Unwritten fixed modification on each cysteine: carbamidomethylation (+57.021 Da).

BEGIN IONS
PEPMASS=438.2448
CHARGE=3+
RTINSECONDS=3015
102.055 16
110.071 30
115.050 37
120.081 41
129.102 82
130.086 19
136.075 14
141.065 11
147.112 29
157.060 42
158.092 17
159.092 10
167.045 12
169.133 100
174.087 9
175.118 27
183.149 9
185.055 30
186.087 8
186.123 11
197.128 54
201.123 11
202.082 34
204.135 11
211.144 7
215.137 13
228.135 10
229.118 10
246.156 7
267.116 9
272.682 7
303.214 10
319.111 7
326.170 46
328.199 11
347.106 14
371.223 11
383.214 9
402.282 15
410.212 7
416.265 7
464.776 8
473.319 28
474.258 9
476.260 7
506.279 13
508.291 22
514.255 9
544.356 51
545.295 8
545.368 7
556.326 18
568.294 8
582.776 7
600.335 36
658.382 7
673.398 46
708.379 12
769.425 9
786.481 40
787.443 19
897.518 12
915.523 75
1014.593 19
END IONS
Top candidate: SNPVEIEAAVRK, 99%
Chemical formula: C56H97N17O19
Explained intensity: 46%
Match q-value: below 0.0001
Order not fixed by the main ion series: S1-N2
Peak assignments: immonium E = 102.055, y1-H2O+ = 129.102, y1-NH3+ = 130.086, y1+ = 147.112, a2+ = 174.087, b2-NH3+ = 185.055, b2+ = 202.082, y5++ = 272.682, y2+ = 303.214, internal-PVE = 326.170, y6-H2O++ = 328.199, y10+++ = 371.223, y3+ = 402.282, y4+ = 473.319, y5+ = 544.356, y10++ = 556.326, internal-PVEIE = 568.294, y6+ = 673.398, y7+ = 786.481, y8-H2O+ = 897.518, y8+ = 915.523, y9+ = 1014.593

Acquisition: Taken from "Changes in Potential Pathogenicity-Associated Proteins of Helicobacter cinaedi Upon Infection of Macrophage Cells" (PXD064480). Material from Helicobacter cinaedi CCUG 18818 = ATCC BAA-847 was analysed. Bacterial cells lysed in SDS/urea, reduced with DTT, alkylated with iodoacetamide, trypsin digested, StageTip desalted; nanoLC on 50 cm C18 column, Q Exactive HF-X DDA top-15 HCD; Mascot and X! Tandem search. Recorded for this sample: strain: ATCC BAA-847. For digestion, trypsin was used.